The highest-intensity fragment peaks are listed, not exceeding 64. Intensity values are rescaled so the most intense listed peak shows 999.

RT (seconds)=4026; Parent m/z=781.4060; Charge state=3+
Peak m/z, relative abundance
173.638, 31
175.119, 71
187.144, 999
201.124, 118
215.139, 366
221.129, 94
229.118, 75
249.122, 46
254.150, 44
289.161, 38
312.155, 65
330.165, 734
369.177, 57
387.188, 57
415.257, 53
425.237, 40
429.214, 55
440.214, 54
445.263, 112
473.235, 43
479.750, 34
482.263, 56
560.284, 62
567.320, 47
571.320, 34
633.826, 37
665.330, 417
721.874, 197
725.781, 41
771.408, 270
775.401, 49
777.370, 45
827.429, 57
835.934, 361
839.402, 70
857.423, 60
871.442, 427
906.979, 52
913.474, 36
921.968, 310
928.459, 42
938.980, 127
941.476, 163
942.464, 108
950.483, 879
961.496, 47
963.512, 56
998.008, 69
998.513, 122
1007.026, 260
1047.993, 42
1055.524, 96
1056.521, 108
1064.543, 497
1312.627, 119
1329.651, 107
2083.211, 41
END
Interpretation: TLDLGTAEVLPFEVPAEDRNR
Certainty: high, 99%
Precursor error: +2.0 ppm
Explained intensity: 84%
Bond coverage: 14 of 20
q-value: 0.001
Protein match: GS catalytic domain-containing protein (CAUS1442_LOCUS2301, A0A7R9WNK5)
Residues: 67-87
Fragment annotation: y1+ = 175.12; a2+ = 187.14; internal LD-CO = 201.12; b2+ = 215.14; internal LD = 229.12; y2+ = 289.16; b3-H2O+ = 312.16; b3+ = 330.17; internal DLGT = 387.19; b4-H2O+ = 425.24; y7++ = 429.21; y3+ = 445.26; b5-H2O+ = 482.26; y4+ = 560.28; y11++ = 665.33; y12++ = 721.87; y13++ = 771.41; precursor-H2O+++ = 775.40; y14++ = 835.93; y7-H2O+ = 839.40; y7+ = 857.42; y15++ = 871.44; y16++ = 921.97; y17-H2O++ = 941.48; y17++ = 950.48; y18-H2O++ = 998.01; y18-NH3++ = 998.51; y18++ = 1007.03; y19-H2O++ = 1055.52; y19++ = 1064.54; y11-NH3+ = 1312.63; y11+ = 1329.65

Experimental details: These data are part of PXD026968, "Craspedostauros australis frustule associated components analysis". Taxon: Craspedostauros australis. Recorded for this sample: material: frustule (cell wall) extract. Proteins were proteolysed with trypsin. Note that the instrument was Q Exactive HF.